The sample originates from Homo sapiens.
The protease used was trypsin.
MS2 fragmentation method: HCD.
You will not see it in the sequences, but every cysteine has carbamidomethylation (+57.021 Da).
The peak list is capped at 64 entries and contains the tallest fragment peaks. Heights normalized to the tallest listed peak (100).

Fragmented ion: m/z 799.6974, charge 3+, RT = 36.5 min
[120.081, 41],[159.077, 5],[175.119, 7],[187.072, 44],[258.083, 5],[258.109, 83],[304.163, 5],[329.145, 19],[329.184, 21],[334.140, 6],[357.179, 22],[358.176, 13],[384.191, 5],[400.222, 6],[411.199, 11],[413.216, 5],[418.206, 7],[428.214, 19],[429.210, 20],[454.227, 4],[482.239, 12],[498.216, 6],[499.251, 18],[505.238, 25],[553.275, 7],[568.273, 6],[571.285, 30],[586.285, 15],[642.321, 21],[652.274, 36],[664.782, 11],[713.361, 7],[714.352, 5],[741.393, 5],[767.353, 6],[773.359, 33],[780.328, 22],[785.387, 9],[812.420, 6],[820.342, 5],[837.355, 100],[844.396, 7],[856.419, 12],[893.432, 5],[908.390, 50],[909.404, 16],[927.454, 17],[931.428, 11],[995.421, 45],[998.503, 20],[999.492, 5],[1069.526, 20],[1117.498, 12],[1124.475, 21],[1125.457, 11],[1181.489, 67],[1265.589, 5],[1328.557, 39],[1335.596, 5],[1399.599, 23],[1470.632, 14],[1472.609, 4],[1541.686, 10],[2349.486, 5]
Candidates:
  GEAVAASGAAAAAAFGESAGQM[+15.9949]SNER | confident
Elemental formula: C96H153N31O39S
Calculated monoisotopic mass: 2396.0663 Da
Error: +1.7 ppm
Matched intensity: 80%
Observed mass: 2396.070 Da
Residues whose order the peaks leave open: G1-E2, G8-A9
Annotation: immonium F (120.081), a2 (159.077), y1 (175.119), b2 (187.072), b3 (258.109), y2 (304.163), a4 (329.184), int FGE (334.140), b4 (357.179), a5 (400.222), y3 (418.206), b5 (428.214), y9^2+ (498.216), b6 (499.251), y4 (505.238), b7-18 (568.273), b7 (586.285), y5 (652.274), y12^2+ (664.782), b9 (714.352), y7-64 (773.359), y6 (780.328), b10 (785.387), y7 (837.355), y8-64 (844.396), b11 (856.419), y8 (908.390), b12 (927.454), y9-64 (931.428), y9 (995.421), b13 (998.503), b14 (1069.526), y11-64 (1117.498), y10 (1124.475), y11 (1181.489), y12 (1328.557), y13-64 (1335.596), y13 (1399.599), y14 (1470.632), y15 (1541.686)